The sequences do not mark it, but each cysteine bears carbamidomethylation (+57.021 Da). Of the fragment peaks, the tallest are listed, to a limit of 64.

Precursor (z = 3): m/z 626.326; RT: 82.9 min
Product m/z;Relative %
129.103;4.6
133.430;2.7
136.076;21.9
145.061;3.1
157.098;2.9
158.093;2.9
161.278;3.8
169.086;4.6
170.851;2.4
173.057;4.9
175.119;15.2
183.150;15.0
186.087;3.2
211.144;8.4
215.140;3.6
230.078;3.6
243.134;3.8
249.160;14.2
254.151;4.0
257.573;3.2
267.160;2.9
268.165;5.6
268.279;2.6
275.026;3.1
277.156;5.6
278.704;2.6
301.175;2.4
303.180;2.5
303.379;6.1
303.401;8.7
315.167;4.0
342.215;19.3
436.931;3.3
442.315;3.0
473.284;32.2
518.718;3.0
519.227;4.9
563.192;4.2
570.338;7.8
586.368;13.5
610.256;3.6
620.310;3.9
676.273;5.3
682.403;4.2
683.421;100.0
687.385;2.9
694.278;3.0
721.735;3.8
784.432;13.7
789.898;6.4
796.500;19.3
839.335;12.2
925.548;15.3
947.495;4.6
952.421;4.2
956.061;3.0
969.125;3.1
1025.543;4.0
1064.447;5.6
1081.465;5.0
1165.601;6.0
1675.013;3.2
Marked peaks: 175.12 (y_1), 303.18 (y_3), 473.28 (y_5), 586.37 (y_6), 683.42 (y_7), 342.22 (y_7²⁺), 796.50 (y_8), 925.55 (y_9), 277.16 (b_2), 839.34 (b_8), 952.42 (b_9), 1081.47 (b_10), 158.09 (y_1-NH3), 1064.45 (b_10-NH3), 249.16 (a_2), 145.06 (int(SG)), 183.15 (int(LP-CO)), 211.14 (int(LP)), 215.14 (int(IE-CO)), 243.13 (int(IE)), 268.17 (int(PLG)), 136.08 (immonium Y)
Possible identities:
- YISCSGGNIELPLGLGAR (0.99)
PTMs: only the fixed ones
Monoisotopic mass: 1875.9513 Da
Share of listed intensity explained: 66%
Cleavages seen: 9 of 17
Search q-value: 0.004
Observed mass: 1875.956 Da
Residues the ladder does not order: Y1-I2, S3-N8, G14-L15, G16-A17

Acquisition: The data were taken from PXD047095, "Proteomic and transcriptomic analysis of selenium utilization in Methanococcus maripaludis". The biological material was derived from Methanococcus maripaludis. The sample: strain: JJ (DSM 2067); genome: CP026606; material: cells; medium: McSe medium. Digested with trypsin. Acquisition: HCD on Q Exactive.